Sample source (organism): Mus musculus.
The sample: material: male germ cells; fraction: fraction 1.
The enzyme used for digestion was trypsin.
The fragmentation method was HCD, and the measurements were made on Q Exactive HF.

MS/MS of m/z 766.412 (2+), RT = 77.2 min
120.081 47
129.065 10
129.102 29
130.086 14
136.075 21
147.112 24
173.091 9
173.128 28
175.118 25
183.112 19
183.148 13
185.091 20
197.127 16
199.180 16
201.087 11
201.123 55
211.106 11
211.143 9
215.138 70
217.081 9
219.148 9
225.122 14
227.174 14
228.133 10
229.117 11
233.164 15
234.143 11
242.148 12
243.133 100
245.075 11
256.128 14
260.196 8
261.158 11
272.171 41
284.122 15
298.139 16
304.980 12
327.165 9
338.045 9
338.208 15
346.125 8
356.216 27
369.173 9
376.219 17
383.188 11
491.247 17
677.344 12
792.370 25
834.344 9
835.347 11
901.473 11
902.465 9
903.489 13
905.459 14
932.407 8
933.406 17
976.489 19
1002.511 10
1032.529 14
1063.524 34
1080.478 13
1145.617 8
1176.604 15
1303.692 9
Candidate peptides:
- ELLLSAIDSVN[+0.9840]AASK (very high)
Chemical formula: C66H114N16O25
Calculated monoisotopic mass: 1530.8141 Da
Intensity explained: 40%
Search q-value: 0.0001
Protein match: 28S rRNA (cytosine-C(5))-methyltransferase (Nop2, Q922K7)
Identified fragments:
243.133 → b2
215.138 → a2
1063.524 → y11
129.102 → y1-H2O
356.216 → b3
792.370 → y8
147.112 → y1
976.489 → y10
491.247 → y5
376.219 → y4
338.208 → b3-H2O
1176.604 → y12
130.086 → y1-NH3
905.459 → y9
225.122 → b2-H2O
677.344 → y7
234.143 → y2